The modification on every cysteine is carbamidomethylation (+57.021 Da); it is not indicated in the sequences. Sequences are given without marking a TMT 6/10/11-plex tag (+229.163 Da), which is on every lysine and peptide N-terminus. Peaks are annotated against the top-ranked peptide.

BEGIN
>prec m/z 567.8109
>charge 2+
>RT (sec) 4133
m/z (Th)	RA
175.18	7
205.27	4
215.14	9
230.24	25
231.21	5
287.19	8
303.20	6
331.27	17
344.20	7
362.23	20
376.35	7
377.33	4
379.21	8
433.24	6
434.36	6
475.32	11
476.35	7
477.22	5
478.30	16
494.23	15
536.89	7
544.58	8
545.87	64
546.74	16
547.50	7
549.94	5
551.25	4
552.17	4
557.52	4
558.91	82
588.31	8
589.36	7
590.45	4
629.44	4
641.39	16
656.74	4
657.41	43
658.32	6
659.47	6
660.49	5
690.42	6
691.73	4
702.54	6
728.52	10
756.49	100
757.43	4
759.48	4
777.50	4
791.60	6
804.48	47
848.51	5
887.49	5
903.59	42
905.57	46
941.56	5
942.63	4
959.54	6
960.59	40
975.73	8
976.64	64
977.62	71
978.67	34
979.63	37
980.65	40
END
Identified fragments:
175.18  y1
215.14  y2-17
303.20  a1
331.27  b1
362.23  y3-17
379.21  y3
478.30  y4
494.23  b2
558.91  precursor-18^2
629.44  a3
641.39  y5
657.41  b3
658.32  b3 iso1
728.52  a4
756.49  b4
757.43  b4 iso1
804.48  y6
903.59  b5
960.59  b6
Best hit: TYYVFGR
Chance of being right: 99%
Close rivals: none
Formula: C52[13C]4H80N11[15N]O13
Theoretical neutral mass: 1133.6072 Da
Backbone bonds with an ion: 6 of 6
Source protein: Kinesin-like protein KIF14 (KIF14, Q15058)
Protein's organism: Homo sapiens
Precursor neutral mass: 1133.607 Da
Residues whose order the peaks leave open: none

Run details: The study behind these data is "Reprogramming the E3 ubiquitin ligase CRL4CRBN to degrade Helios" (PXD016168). Taxon: Homo sapiens. The sample: run type: fraction series; strain: Jurkat; material: cells; health: T-cell acute lymphoblastic leukemia cell line; time: 4 hours; tmt channels: vehicle (DMSO) x3, ALV1 1 µM, ALV2 1 µM; fraction: 17. Digestion was done with trypsin. These are CID spectra acquired on Orbitrap Fusion Lumos. The fragment scans are low resolution (about ±0.5 m/z).